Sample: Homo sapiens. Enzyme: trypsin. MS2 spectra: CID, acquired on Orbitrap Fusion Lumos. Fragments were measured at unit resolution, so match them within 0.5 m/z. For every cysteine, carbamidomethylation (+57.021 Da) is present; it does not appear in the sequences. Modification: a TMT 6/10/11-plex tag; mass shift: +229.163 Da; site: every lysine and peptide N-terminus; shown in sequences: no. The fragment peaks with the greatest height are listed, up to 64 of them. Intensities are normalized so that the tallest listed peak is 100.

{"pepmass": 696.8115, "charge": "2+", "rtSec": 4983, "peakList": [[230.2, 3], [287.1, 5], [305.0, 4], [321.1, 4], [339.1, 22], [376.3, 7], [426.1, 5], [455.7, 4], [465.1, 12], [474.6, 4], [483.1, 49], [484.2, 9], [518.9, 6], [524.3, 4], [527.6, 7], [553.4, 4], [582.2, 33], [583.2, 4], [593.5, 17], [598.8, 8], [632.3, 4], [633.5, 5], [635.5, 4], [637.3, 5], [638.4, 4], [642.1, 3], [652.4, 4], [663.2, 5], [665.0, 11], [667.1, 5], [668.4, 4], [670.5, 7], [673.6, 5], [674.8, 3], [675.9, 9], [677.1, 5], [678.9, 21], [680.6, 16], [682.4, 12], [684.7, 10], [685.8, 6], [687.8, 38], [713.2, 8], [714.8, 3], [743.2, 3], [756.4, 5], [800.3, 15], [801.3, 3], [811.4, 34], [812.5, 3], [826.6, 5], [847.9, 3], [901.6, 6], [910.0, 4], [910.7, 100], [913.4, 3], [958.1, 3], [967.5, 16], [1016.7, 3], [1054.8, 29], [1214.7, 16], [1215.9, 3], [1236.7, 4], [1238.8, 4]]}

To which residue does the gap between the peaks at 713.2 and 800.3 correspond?
Difference 87.1, in line with serine (S) (residue mass 87.0).

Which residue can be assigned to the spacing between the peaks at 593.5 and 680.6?
The residue mass of serine (S) is 87.0, which matches the gap of 87.1.

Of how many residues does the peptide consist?
10 residues long.

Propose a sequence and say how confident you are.
* SYLSMVGSCC, 0.99

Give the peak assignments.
[(339.1, "y2"), (426.1, "y3"), (483.1, "y4"), (582.2, "y5"), (713.2, "y6"), (800.3, "y7"), (913.4, "y8"), (593.5, "b3"), (680.6, "b4"), (811.4, "b5"), (910.7, "b6"), (967.5, "b7"), (1214.7, "b9"), (321.1, "y2-H2O"), (465.1, "y4-H2O"), (652.4, "a4"), (687.8, "precursor-H2O^2"), (484.2, "y4 13C"), (583.2, "y5 13C"), (801.3, "y7 13C"), (812.5, "b5 13C")]

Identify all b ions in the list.
b3, b4, b5, b6, b7 and b9.

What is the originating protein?
Vitamin D-binding protein (GC, P02774), residues 181 to 190; it is shared, with other genes numbering 1.

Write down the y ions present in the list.
y2, y3, y4, y5, y6, y7 and y8.